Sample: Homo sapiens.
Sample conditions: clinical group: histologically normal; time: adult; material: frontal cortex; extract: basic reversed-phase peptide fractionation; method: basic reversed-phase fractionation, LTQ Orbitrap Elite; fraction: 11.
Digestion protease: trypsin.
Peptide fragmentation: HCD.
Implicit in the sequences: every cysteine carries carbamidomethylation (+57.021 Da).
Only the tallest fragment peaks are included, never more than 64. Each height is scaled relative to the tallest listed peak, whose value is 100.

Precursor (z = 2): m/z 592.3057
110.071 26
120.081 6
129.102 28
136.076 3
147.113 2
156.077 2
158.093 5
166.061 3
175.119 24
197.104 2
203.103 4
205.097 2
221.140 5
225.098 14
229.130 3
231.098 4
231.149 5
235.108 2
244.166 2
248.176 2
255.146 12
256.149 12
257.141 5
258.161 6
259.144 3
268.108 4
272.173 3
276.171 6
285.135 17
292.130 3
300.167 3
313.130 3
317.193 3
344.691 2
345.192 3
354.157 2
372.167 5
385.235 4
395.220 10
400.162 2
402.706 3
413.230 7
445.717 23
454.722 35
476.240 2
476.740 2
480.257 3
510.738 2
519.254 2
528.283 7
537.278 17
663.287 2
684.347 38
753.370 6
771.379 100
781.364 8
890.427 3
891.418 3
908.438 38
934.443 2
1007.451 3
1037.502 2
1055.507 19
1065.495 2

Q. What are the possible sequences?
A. KFHSFGYAAR
Chance of being right: 99%

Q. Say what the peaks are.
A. imm H 110.071, imm F 120.081, imm Y 136.076, y1-NH3 158.093, y1 175.119, HS-CO internal 197.104, FG internal 205.097, HS internal 225.098, y2-NH3 229.130, SF internal 235.108, a2 248.176, FH-CO internal 257.141, b2-H2O 258.161, b2-NH3 259.144, b2 276.171, FH internal 285.135, SFG internal 292.130, y3-NH3 300.167, y3 317.193, FHS-H2O internal 354.157, FHS internal 372.167, a3 385.235, b3-H2O 395.220, b3 413.230, y8-H2O 2+ 445.717, y8 2+ 454.722, y4 480.257, y9-H2O 2+ 519.254, y5 537.278, y6 684.347, y7-H2O 753.370, y7 771.379, y8-H2O 890.427, y8-NH3 891.418, y8 908.438, y9-H2O 1037.502, y9 1055.507